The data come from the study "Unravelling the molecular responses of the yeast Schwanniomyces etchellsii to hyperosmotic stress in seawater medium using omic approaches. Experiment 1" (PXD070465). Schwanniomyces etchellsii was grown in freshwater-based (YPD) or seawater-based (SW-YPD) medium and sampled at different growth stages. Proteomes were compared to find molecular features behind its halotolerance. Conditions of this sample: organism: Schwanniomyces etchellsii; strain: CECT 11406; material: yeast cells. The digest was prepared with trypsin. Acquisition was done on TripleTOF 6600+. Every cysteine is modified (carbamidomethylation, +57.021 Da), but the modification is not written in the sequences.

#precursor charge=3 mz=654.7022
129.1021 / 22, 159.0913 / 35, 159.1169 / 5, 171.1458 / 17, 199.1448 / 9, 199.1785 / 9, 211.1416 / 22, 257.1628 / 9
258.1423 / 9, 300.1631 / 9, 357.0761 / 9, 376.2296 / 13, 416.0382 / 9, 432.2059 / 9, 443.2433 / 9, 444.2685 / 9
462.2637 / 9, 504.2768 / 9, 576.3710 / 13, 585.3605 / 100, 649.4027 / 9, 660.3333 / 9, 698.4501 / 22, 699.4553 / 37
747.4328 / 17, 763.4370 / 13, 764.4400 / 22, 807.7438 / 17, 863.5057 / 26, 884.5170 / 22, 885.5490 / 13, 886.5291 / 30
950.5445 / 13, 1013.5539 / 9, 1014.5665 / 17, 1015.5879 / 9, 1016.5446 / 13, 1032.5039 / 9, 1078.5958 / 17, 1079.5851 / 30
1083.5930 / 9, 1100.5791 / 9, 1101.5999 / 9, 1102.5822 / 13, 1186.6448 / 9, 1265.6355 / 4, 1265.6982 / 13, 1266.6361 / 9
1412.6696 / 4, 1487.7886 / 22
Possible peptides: {"KSFVLTSVSEWLPLLDK": "90%"}
Modifications: none
Calculated mass: 1961.0874 Da
Observed mass: 1961.085 Da
Order not shown by the fragments: K1-V4, L5-S7, P13-K17
Interpreted peaks:
129.10: y1-H2O
159.09: immonium W
444.27: b4-H2O
462.26: b4
585.36: y5
698.45: y6
763.44: b7
884.52: y7
1013.55: y8
1078.60: b10
1083.59: y9-NH3
1100.58: y9